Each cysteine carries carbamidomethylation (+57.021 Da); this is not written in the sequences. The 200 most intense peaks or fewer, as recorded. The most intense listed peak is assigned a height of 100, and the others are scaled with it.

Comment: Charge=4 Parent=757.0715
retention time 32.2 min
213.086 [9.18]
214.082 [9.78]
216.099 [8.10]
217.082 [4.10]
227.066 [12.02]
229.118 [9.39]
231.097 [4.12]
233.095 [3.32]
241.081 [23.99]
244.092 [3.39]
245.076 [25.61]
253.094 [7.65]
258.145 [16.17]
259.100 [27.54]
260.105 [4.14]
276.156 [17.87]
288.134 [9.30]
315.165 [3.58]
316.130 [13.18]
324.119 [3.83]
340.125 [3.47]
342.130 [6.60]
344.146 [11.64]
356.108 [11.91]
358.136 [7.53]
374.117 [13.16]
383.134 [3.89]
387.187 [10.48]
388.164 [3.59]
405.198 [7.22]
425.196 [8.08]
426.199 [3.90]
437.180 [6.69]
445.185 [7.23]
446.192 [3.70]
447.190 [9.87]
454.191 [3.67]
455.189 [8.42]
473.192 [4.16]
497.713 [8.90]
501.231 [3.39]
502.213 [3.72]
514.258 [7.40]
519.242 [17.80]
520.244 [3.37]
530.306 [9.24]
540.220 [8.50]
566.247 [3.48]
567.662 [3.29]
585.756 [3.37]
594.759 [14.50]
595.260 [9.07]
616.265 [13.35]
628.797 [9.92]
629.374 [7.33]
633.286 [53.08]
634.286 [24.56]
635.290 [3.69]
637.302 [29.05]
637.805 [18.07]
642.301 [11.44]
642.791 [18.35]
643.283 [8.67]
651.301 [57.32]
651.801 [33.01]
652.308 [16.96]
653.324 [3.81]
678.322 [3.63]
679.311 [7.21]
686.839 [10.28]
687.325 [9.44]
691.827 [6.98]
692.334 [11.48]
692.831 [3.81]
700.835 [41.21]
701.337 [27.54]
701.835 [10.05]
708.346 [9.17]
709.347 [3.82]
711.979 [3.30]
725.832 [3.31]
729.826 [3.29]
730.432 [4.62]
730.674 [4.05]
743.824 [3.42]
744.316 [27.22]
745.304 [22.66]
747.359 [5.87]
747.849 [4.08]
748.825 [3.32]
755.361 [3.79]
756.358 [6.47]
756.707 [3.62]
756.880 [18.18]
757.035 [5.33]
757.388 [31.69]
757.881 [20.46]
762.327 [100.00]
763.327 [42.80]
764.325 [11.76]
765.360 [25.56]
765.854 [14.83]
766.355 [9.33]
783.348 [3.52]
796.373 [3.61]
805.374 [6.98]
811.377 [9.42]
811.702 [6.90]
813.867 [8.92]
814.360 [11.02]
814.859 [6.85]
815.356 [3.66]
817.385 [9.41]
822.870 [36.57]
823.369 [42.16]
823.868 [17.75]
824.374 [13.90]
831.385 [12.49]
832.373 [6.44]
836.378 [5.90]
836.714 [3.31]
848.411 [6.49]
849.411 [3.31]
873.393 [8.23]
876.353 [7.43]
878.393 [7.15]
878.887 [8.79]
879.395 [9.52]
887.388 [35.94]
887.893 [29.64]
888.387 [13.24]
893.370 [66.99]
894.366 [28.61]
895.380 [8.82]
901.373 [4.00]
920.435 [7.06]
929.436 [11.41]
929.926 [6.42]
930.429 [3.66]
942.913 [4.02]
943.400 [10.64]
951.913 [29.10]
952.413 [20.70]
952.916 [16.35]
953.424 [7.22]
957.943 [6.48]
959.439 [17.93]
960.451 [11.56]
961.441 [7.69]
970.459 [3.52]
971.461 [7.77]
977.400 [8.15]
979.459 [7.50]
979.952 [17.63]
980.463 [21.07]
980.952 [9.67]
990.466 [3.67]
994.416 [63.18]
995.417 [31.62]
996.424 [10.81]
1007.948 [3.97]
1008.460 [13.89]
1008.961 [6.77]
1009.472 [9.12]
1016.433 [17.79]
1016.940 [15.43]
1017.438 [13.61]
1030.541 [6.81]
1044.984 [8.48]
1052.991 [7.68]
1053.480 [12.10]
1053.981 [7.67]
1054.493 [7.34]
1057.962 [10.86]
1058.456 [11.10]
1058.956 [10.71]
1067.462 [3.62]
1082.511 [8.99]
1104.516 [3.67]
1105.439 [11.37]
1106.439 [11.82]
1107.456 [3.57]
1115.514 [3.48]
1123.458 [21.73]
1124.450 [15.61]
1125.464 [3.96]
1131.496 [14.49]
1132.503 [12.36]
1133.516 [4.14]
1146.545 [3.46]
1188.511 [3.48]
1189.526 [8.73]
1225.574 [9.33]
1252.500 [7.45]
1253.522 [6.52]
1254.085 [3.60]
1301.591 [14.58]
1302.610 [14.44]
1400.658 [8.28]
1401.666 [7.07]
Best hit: WTHDKYQGDGIVEDEEETMENNEEK
Confidence in the match: almost certain, 99%
Other contenders: -
Mods: none | Formula: C126H185N33O52S | Monoisotopic mass: 3024.2567 Da | Precursor neutral mass: 3024.257 Da | Residues the ladder does not order: W1-T2, K5-Y6, G8-D9, E24-K25
Peaks accounted for: y6 (762.327); y7 (893.370); y8 (994.416); b11²⁺ (651.301); y5 (633.286); y6 iso1 (763.327); b14²⁺ iso1 (823.369); b12²⁺ (700.835); b14²⁺ (822.870); b15²⁺ (887.388); b11²⁺ iso1 (651.801); y8 iso1 (995.417); b15²⁺ iso1 (887.893); b16²⁺ (951.913); y7 iso1 (894.366); b12²⁺ iso1 (701.337); y6-H2O (744.316); internal ED (245.076); b13²⁺ (765.360); y5 iso1 (634.286); y6-NH3 (745.304); y9 (1123.458); b16²⁺ iso1 (952.413); b11-NH3²⁺ (642.791); b7 (959.439); y2 (276.156); y4 (519.242); b17²⁺ (1016.433); b14²⁺ iso2 (823.868); b11²⁺ iso2 (652.308); b16²⁺ iso2 (952.916); y2-H2O (258.145); b17²⁺ iso1 (1016.940); b11 (1301.591); b10²⁺ (594.759); b9 (1131.496); b14²⁺ iso3 (824.374); b17²⁺ iso2 (1017.438); y5-NH3 (616.265); b15²⁺ iso2 (888.387); b6 (831.385); b9 iso1 (1132.503); internal ED-H2O (227.066); y9-NH3 (1106.439); y6 iso2 (764.325); internal VED (344.146); b7 iso1 (960.451); b12-H2O²⁺ iso1 (692.334); b11-H2O²⁺ (642.301); y9-H2O (1105.439); b18-H2O²⁺ iso1 (1058.456); b6-NH3 (814.360); b18-H2O²⁺ (1057.962); y8 iso2 (996.424); b18-H2O²⁺ iso2 (1058.956); b16-NH3²⁺ (943.400); y3-H2O (387.187); b12²⁺ iso2 (701.835); y7²⁺ (447.190); b15-H2O²⁺ iso2 (879.395); internal VE (229.118); b2 (288.134); internal ET-H2O (213.086); b10²⁺ iso1 (595.260); b14-H2O²⁺ (813.867); y8²⁺ (497.713); b15-H2O²⁺ iso1 (878.887); b4 (540.220); b12 (1400.658); internal EN-CO (216.099); b3 (425.196); internal HD (253.094); internal ENN (358.136); y10 (1252.500); y3 (405.198); b16²⁺ iso3 (953.424); b15-H2O²⁺ (878.393); b12 iso1 (1401.666); b12-H2O²⁺ (691.827); internal VEDE (473.192); b9 iso2 (1133.516); internal ET (231.097); internal ED-CO (217.082); b16-H2O²⁺ (942.913); b3 iso1 (426.199); b12-H2O²⁺ iso2 (692.831); y4-NH3 (502.213); y5 iso2 (635.290); b6-NH3 iso1 (815.356); b9²⁺ (566.247); b10 (1188.511); internal ENN-H2O (340.125); internal EN (244.092); y4-H2O (501.231); y4 iso1 (520.244); b10-H2O²⁺ (585.756); internal TM (233.095)

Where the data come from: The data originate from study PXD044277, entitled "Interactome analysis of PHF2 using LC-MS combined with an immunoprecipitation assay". Sample species: Homo sapiens. Sample details: strain: HepG2; material: cells; genotype: overexpression of Flag/SBP-tagged PHF2; extract: anti-Flag affinity pull-down; treatment: bait: Flag/SBP-PHF2. Digestion protease: trypsin. Spectra from Q Exactive, fragmentation method HCD.